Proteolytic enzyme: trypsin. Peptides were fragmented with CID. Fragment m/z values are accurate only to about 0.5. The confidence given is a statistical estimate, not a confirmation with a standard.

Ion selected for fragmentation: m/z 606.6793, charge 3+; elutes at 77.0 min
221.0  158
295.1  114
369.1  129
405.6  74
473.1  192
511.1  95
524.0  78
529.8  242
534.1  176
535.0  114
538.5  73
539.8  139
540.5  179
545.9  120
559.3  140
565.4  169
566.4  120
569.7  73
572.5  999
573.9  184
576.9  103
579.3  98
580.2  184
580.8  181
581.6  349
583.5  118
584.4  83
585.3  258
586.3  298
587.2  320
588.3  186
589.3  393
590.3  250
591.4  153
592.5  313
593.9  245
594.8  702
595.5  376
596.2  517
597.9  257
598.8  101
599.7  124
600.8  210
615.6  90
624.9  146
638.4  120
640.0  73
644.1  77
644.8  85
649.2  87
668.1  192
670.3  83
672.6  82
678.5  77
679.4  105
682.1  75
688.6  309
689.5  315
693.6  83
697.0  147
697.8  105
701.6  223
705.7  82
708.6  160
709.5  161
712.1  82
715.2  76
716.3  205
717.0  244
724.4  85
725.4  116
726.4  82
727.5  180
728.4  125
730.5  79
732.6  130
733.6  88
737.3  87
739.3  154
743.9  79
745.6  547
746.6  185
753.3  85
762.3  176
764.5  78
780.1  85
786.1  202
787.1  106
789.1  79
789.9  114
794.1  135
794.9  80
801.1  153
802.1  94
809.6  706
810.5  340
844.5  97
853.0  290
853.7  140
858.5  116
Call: LSQLTSLLSSIED[Carbamidomethyl]KVK
Conf.: 30%
Alternative assignments: LSQLTSLLSSIEDK[Carbamidomethyl]VK, 20%; LSQLTSLLSSIE[Carbamidomethyl]DKVK, 15%
The doubt is over which residue is modified.
Neutral mass: 1817.016 Da
Fragment assignments for the first candidate:
mz,ion
538.5,y9++
594.8,y10++ +L
638.4,y11++ +S
688.6,y12++ +T
745.6,y13++ +L
809.6,y14++ +Q
853.0,y15++ +S
572.5,b11++